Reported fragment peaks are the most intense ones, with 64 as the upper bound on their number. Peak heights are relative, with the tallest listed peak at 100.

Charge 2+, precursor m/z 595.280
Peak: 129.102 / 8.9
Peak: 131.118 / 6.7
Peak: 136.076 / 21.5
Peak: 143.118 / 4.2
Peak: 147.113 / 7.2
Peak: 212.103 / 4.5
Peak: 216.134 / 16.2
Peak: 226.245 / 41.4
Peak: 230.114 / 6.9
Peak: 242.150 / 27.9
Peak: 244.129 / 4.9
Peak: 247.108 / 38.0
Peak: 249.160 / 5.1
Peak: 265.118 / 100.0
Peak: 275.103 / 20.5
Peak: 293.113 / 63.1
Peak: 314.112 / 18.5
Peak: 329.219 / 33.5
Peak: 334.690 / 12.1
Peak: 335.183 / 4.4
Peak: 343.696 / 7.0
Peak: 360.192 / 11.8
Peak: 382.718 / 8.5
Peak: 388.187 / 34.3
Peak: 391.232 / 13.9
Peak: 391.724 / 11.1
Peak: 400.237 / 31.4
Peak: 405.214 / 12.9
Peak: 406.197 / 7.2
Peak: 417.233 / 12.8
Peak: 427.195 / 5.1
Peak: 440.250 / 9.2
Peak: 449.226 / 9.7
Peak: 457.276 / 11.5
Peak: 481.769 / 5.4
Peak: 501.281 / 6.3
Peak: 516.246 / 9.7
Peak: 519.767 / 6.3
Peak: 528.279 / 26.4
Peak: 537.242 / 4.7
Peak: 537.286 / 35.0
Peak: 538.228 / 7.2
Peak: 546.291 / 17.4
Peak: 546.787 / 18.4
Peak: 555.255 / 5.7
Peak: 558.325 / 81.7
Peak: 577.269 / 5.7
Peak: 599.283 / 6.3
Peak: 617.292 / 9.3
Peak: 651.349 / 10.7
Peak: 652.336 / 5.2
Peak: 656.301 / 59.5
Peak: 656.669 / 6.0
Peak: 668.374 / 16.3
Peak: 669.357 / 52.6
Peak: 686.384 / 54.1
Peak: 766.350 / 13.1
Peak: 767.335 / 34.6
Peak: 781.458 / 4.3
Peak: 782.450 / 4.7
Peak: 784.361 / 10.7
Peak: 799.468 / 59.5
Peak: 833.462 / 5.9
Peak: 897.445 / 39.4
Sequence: EYLQTQIS(ph)K (almost certain, 99%)
Calculated mass: 1188.5428 Da | Observed mass: 1188.545 Da | Residues the ladder does not order: E1-Y2
Ions assigned:
- 129.102: y1-H2O
- 136.076: imm. Y
- 147.113: y1
- 212.103: int. QT-H2O
- 216.134: y2-H3PO4
- 230.114: int. QT
- 242.150: int. LQ
- 265.118: a2
- 275.103: b2-H2O
- 293.113: b2
- 314.112: y2
- 329.219: y3-H3PO4
- 343.696: y6-H3PO4++
- 388.187: b3-H2O
- 400.237: y7-H3PO4++
- 405.214: int. YLQ
- 406.197: b3
- 427.195: y3
- 449.226: y7++
- 457.276: y4-H3PO4
- 481.769: y8-H3PO4++
- 516.246: b4-H2O
- 537.242: y4-H2O
- 538.228: y4-NH3
- 546.291: parent-H3PO4++
- 555.255: y4
- 558.325: y5-H3PO4
- 617.292: b5-H2O
- 656.301: y5
- 686.384: y6-H3PO4
- 766.350: y6-H2O
- 767.335: y6-NH3
- 784.361: y6
- 799.468: y7-H3PO4
- 897.445: y7

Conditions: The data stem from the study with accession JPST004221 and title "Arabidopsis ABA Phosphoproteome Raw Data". Source organism: Arabidopsis thaliana. Sample conditions: strain: Col-0; genotype: wild type; material: shoot; treatment: abscisic acid (ABA); dose: 50 µM; time: 90 min; extract: phosphopeptide enrichment (HAMMOC). The sample was digested using trypsin. Fragmentation by HCD; spectra measured on Q Exactive.